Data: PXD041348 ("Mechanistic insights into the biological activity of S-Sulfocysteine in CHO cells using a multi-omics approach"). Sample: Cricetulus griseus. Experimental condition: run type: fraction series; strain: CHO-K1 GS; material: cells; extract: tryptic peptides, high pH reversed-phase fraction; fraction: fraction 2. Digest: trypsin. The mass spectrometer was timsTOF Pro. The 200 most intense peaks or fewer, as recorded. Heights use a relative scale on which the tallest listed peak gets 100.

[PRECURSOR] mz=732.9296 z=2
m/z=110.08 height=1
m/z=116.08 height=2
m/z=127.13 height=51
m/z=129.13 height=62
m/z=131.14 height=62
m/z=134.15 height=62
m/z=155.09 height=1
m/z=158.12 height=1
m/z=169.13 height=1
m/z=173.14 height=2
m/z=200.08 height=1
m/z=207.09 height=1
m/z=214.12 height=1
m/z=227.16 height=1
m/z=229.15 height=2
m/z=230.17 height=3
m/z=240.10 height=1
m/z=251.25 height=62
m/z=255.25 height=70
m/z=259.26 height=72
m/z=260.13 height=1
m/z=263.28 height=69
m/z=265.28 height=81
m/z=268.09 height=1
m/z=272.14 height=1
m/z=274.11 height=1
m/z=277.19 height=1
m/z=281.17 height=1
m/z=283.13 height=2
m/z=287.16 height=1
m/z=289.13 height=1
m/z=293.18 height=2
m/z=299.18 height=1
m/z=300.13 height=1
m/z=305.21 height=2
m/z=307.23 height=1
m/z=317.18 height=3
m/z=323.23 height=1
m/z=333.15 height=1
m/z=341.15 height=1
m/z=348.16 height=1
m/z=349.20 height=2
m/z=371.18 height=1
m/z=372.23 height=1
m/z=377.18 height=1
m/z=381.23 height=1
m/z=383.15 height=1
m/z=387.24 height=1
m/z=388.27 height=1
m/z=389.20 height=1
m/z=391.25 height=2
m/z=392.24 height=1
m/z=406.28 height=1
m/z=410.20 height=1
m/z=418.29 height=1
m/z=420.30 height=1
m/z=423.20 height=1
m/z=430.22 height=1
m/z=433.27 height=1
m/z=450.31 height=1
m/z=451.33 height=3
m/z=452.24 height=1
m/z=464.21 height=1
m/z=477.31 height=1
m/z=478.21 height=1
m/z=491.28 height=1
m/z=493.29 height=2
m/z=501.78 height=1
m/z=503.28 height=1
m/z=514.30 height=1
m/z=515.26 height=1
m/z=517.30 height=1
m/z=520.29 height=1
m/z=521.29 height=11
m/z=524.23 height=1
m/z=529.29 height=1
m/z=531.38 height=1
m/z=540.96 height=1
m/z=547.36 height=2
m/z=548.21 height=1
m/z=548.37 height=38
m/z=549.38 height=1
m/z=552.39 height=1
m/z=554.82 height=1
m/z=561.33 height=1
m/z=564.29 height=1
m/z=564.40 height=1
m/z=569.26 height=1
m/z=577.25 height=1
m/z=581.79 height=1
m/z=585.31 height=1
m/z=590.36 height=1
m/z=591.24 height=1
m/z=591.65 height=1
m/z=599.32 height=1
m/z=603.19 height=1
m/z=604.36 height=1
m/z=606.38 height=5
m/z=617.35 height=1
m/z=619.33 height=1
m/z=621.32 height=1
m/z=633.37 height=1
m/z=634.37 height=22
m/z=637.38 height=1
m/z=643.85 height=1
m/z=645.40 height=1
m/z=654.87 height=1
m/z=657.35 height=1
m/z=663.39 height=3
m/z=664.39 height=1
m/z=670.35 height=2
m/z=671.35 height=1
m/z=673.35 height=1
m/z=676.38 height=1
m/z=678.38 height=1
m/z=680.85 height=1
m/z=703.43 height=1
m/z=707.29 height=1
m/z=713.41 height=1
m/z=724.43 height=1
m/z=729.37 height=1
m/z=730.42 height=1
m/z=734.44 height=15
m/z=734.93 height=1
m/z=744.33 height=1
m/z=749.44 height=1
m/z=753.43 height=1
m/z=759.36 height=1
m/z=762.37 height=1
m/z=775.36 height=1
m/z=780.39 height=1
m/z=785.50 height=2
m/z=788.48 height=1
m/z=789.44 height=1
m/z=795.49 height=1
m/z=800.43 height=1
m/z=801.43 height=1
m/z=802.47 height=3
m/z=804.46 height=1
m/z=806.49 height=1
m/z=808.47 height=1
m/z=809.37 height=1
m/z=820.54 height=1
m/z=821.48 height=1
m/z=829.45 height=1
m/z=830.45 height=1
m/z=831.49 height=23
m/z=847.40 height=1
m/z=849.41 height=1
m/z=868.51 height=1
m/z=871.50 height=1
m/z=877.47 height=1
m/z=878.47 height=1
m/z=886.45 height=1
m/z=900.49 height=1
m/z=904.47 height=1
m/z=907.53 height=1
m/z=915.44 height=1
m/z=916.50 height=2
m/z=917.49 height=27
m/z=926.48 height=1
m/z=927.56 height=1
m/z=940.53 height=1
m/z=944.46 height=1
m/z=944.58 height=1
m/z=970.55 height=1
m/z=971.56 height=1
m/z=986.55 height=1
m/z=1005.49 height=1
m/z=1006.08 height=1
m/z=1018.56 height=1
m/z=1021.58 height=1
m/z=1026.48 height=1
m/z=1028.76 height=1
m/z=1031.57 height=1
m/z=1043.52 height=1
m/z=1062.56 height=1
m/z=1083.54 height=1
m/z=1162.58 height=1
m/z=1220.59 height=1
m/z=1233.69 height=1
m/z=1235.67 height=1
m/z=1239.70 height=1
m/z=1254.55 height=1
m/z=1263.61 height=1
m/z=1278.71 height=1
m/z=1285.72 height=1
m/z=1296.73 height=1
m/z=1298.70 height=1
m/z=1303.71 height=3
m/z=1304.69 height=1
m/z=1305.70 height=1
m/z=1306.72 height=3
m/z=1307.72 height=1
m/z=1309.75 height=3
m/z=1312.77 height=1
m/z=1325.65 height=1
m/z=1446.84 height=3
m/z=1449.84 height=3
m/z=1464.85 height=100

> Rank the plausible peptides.
(+304.21)-SEIPADPK(+304.21)
Est. probability: 90%
Other contenders: n/a

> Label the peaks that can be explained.
  548.37 y2
  663.39 y3
  831.49 y5
  944.58 y6
  392.24 b1
  521.29 b2
  634.37 b3
  802.47 b5
  917.49 b6
  503.28 b2-H2O
  713.41 b4-H2O
  493.29 a2
  606.38 a3
  724.43 p-NH3^2+
  1464.85 p
  305.21 intact tag
  127.13 reporter ion
  129.13 reporter ion
  131.14 reporter ion
  134.15 reporter ion
  549.38 y2 M+1
  664.39 y3 M+1